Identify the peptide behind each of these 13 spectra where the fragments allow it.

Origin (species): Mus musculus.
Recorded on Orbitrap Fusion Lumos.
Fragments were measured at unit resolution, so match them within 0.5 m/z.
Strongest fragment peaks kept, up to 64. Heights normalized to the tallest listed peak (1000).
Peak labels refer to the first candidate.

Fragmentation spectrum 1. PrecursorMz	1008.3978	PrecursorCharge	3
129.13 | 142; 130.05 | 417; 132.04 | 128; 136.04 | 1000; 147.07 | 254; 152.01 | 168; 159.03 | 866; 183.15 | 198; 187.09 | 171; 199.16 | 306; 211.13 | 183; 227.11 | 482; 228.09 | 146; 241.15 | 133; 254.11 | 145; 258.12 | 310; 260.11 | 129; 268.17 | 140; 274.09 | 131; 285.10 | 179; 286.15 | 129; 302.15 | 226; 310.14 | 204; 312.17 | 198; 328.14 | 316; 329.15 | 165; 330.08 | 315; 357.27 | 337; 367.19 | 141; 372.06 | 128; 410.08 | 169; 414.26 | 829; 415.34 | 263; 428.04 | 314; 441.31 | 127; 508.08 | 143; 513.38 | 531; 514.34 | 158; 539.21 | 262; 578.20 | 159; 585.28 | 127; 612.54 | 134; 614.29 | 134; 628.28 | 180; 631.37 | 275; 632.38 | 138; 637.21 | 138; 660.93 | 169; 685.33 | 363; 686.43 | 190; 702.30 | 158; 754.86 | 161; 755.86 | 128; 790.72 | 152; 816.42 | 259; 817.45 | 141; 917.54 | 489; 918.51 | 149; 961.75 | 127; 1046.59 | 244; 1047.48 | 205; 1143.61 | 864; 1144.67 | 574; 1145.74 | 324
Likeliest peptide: not identified

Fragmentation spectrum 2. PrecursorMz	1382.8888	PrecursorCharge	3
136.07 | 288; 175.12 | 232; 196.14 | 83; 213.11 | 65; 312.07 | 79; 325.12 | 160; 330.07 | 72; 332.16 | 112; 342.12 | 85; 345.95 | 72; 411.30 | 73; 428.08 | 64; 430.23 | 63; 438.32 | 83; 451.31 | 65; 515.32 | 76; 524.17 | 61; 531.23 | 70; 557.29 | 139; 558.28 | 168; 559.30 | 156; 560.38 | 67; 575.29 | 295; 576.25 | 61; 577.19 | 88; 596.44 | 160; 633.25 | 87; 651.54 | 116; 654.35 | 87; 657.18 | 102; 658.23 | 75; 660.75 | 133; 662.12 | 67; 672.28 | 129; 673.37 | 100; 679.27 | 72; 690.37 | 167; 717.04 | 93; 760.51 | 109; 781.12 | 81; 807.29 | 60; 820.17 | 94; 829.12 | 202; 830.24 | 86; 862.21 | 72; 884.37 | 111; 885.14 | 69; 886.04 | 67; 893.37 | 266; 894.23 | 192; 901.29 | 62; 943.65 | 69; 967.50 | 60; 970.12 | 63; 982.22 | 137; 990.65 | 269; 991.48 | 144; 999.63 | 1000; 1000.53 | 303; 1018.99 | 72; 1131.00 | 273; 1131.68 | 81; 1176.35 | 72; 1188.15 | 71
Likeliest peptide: unknown

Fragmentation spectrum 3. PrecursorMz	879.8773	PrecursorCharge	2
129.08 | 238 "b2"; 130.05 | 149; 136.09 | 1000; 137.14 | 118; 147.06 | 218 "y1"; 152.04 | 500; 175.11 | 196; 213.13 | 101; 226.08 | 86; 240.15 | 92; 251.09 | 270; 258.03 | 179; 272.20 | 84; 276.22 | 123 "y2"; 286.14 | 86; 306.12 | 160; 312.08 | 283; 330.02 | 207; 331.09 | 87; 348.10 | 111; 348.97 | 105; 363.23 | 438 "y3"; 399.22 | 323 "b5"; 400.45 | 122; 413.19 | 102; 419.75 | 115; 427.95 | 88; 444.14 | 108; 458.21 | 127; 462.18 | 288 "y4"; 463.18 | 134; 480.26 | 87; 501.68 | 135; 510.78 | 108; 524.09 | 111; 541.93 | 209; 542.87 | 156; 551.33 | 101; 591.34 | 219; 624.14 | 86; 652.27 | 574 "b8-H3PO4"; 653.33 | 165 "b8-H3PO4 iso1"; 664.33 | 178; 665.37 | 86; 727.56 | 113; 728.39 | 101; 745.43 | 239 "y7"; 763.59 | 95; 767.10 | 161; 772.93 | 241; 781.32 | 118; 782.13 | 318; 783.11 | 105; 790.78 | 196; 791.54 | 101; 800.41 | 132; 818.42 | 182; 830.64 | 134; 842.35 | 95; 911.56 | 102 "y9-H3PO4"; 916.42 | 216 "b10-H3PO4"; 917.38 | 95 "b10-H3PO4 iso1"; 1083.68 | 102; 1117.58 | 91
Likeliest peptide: AGGGRPSS[Phospho]PS[Phospho]PSVVSEK - 0.70; else AGGGRPS[Phospho]SPS[Phospho]PSVVSEK - 0.20
From protein: Calcium-dependent secretion activator 1 (Cadps, Q80TJ1)

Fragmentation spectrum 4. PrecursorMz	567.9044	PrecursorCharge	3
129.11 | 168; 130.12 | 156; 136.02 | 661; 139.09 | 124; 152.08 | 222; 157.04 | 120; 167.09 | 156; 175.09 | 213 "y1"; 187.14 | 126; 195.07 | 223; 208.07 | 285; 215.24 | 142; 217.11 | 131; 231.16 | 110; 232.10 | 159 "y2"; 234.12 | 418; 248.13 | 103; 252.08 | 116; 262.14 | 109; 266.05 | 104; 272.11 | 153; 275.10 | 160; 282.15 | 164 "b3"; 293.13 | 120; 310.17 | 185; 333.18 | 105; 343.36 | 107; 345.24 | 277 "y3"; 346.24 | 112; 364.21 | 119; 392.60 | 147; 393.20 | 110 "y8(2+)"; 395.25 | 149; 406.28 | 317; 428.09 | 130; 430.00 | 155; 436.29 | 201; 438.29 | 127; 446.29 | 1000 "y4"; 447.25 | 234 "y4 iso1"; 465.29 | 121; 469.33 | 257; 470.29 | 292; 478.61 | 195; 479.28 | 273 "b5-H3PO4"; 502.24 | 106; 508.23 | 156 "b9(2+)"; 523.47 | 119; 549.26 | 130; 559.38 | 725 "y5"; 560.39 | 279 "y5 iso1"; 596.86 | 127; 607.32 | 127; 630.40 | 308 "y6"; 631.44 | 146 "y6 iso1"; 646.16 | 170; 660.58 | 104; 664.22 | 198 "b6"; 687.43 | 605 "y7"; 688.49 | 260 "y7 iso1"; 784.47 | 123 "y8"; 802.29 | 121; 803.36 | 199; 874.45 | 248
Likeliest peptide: GSHS[Phospho]QSSS[Phospho]PGALTLGR - 0.40; else GSHS[Phospho]QSS[Phospho]SPGALTLGR - 0.25; else GSHSQS[Phospho]SS[Phospho]PGALTLGR - 0.10; else GS[Phospho]HSQSSS[Phospho]PGALTLGR - 0.05

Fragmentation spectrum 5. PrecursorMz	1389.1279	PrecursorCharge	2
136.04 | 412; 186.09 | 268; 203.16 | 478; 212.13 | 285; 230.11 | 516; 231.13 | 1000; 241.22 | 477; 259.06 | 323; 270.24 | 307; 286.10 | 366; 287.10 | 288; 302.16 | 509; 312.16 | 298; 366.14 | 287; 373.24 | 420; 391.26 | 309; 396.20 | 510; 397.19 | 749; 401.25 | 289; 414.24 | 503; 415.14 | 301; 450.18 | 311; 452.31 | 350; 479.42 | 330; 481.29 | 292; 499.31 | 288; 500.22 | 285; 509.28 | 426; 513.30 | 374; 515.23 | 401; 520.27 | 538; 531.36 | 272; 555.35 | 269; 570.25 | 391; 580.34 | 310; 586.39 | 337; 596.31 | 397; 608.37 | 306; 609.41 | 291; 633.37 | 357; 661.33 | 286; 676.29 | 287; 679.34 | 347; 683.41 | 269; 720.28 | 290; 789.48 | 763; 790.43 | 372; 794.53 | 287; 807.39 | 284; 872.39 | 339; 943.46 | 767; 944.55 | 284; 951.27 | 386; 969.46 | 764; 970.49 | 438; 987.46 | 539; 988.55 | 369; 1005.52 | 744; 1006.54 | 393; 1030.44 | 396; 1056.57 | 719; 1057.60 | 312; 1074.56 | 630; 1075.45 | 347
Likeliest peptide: unassigned

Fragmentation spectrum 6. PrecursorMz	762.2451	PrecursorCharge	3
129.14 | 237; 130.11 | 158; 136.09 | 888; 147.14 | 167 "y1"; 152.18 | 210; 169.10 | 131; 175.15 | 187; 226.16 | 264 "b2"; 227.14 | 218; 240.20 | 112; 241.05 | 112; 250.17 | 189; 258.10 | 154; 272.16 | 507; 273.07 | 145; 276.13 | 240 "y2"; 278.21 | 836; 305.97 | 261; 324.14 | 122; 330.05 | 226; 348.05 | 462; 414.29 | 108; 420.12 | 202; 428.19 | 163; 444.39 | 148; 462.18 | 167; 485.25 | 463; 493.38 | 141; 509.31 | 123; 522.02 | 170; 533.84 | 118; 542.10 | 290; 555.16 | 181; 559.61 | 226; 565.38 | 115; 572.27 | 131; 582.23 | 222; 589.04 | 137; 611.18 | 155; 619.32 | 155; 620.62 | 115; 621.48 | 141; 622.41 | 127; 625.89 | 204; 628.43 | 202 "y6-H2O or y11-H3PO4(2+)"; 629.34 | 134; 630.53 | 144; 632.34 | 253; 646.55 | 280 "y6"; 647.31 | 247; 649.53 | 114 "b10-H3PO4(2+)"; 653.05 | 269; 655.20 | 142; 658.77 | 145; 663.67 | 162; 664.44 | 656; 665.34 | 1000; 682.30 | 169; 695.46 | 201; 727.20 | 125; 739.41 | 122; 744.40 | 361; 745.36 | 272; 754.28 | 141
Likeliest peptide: KPES[Phospho]S[Phospho]KDS[Phospho]S[Phospho]EDESGPEEK - 0.30; else KPES[Phospho]SKDS[Phospho]S[Phospho]EDES[Phospho]GPEEK - 0.20; else KPESS[Phospho]KDS[Phospho]S[Phospho]EDES[Phospho]GPEEK - 0.20; else KPES[Phospho]S[Phospho]KDSS[Phospho]EDES[Phospho]GPEEK - 0.10

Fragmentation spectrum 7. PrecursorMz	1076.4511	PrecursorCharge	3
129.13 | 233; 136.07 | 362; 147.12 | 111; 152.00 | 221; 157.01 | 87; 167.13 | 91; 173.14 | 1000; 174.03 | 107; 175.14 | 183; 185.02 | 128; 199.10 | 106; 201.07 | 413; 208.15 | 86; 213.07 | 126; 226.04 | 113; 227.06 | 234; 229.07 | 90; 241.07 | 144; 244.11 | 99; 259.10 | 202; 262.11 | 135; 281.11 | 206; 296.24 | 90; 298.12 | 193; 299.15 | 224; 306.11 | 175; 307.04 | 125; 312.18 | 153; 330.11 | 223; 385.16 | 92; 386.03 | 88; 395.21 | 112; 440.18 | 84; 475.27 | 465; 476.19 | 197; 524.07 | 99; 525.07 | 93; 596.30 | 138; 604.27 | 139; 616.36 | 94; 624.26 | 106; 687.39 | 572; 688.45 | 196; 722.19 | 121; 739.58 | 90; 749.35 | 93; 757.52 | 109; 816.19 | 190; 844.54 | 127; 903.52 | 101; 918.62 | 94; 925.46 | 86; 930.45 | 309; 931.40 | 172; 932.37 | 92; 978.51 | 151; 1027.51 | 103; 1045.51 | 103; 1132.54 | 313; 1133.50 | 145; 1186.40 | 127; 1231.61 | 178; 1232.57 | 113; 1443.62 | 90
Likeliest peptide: unknown

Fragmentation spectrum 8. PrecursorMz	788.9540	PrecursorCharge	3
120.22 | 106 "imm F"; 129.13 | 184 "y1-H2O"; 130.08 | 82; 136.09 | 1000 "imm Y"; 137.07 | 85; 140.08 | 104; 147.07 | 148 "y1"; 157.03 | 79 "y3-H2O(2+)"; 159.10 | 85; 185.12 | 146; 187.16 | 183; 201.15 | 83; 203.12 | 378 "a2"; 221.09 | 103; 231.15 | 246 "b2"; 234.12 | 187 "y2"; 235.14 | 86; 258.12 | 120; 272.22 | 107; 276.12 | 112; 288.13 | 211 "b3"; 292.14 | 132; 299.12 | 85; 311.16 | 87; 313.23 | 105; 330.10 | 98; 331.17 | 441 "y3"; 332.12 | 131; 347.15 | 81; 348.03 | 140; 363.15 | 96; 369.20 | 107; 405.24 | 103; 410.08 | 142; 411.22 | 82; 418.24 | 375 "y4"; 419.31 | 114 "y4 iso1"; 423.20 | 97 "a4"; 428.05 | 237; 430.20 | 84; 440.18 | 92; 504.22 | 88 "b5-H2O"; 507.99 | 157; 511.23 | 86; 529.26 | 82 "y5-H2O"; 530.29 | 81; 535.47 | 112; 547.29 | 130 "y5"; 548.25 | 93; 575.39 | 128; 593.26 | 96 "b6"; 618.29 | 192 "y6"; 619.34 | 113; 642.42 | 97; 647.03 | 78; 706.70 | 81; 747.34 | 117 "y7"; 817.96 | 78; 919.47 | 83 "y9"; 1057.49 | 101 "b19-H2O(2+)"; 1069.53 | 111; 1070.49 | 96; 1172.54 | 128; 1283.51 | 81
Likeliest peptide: TEGYAAFQEDS[Phospho]S[Phospho]GDEAESPSK - 0.98
Elemental formula: C91H135N23O47P2 | Monoisotopic mass: 2363.8356 Da | Precursor mass error: +1.9 ppm | Matched intensity: 49% | From protein: RalA-binding protein 1 (Ralbp1, Q62172)

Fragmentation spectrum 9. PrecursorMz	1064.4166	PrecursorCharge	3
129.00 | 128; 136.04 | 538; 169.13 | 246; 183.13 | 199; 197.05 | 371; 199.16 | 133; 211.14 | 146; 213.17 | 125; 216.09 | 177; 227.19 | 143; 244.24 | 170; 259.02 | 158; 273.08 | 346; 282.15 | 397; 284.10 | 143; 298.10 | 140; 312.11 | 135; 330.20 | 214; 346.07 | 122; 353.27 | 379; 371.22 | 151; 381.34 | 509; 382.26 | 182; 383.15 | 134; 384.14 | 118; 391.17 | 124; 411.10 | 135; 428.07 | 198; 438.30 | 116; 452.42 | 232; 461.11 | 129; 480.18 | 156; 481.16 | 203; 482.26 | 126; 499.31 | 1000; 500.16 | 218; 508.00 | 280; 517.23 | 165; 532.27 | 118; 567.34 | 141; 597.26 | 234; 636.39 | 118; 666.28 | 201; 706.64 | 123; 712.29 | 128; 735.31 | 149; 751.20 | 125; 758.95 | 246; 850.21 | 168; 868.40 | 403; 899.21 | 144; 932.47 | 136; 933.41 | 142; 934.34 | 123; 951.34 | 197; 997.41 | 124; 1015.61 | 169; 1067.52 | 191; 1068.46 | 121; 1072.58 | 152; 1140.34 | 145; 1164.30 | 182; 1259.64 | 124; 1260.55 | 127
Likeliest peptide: unknown

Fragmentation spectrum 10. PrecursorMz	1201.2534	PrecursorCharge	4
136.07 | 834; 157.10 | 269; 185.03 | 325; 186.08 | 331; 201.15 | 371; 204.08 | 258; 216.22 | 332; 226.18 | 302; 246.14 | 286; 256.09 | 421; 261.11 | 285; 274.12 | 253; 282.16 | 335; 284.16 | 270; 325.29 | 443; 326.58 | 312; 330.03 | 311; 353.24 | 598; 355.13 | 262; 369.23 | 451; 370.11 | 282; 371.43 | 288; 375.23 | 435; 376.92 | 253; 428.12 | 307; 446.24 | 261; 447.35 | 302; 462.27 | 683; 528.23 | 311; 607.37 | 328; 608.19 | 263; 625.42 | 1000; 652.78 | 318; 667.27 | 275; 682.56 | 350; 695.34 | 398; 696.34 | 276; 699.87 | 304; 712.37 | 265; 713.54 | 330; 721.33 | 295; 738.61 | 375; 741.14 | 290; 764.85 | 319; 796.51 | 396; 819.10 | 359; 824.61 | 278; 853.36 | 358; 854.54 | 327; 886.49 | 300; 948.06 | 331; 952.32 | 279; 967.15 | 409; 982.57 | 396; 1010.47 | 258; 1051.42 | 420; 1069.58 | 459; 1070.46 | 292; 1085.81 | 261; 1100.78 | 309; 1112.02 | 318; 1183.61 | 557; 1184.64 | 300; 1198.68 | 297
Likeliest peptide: not identified

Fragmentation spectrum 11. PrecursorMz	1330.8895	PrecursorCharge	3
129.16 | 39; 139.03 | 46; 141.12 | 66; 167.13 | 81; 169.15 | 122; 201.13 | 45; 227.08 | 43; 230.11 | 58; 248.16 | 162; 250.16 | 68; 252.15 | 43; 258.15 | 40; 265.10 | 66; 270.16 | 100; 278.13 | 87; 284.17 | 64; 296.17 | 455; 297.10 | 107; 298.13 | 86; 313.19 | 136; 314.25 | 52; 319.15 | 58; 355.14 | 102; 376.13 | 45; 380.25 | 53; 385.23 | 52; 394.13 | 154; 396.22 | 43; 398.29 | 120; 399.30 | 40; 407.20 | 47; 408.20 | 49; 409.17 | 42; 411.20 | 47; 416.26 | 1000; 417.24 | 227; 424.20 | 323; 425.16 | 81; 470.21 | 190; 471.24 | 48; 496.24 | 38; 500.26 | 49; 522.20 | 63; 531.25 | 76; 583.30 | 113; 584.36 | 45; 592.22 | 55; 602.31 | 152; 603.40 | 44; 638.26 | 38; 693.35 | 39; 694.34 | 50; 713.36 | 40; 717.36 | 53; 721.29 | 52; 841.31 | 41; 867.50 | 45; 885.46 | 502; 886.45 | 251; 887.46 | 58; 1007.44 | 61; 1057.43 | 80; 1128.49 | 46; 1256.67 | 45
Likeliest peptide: unknown

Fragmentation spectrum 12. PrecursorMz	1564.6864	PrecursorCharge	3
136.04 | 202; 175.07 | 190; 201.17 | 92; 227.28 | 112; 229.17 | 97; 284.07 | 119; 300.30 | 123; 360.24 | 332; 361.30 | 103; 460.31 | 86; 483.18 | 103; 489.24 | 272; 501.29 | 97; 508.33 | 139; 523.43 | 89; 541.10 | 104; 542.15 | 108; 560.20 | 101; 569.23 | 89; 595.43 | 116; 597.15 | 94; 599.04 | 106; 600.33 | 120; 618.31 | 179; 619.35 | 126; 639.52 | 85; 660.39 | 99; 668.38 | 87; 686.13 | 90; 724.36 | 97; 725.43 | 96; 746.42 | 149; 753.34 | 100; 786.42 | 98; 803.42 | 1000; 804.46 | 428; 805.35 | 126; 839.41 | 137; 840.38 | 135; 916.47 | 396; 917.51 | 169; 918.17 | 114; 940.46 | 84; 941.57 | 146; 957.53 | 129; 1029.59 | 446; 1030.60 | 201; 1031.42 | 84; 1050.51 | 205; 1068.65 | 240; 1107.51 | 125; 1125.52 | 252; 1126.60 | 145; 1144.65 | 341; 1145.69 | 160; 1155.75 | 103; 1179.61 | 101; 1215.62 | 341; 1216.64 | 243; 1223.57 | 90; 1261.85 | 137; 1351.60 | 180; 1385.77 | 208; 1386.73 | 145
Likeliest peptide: no reliable match

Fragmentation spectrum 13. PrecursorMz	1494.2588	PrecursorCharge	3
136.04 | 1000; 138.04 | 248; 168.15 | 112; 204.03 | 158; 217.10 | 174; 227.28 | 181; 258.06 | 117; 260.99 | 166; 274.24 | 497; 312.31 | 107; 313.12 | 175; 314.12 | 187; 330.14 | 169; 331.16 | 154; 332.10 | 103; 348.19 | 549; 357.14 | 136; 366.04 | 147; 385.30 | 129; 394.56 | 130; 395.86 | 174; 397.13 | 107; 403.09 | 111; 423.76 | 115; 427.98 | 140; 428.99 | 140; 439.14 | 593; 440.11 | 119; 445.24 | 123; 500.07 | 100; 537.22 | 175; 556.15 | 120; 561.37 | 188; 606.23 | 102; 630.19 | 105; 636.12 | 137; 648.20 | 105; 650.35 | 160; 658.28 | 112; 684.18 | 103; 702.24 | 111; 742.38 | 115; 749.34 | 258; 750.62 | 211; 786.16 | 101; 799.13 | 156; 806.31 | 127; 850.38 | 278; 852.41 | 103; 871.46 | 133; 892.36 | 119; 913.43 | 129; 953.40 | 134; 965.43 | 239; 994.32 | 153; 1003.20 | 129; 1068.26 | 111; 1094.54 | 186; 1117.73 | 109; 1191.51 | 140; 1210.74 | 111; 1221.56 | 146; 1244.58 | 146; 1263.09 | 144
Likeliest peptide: not identified